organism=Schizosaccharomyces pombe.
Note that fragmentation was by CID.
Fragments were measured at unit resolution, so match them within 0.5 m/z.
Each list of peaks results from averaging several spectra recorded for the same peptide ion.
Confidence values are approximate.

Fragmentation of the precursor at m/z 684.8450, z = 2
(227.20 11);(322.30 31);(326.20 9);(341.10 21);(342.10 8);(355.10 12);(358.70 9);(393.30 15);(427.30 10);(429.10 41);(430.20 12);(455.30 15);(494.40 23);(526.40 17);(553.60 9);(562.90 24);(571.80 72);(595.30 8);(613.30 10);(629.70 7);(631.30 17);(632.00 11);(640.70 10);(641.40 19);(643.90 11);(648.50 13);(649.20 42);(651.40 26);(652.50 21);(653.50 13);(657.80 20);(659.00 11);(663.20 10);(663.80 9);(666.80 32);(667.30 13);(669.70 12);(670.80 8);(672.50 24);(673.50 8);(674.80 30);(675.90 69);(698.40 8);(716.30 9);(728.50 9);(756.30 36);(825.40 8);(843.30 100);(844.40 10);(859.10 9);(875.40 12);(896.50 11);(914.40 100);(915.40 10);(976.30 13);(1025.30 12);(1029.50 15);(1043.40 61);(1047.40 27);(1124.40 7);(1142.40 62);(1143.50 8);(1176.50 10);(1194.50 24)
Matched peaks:
227.20	b2+
322.30	y2+
326.20	b3+
393.30	y3+
427.30	a4+
455.30	b4+
494.40	y4+
526.40	b5+
571.80	y10++
595.30	b6-H2O+
613.30	b6+
641.40	y5+
675.90	precursor-H2O++
728.50	b7+
756.30	y6+
825.40	y7-H2O+
843.30	y7+
844.40	y7+ isotope
875.40	b8+
914.40	y8+
915.40	y8+ isotope
976.30	b9+
1029.50	b10-H2O+
1043.40	y9+
1047.40	b10+
1124.40	y10-H2O+
1142.40	y10+
1143.50	y10+ isotope
1176.50	b11-H2O+
1194.50	b11+
Match: LIVEASDM(+15.99)TAFR (99%)
Modifications: oxidation on M8; Intensity explained: 61%; Organism: Schizosaccharomyces pombe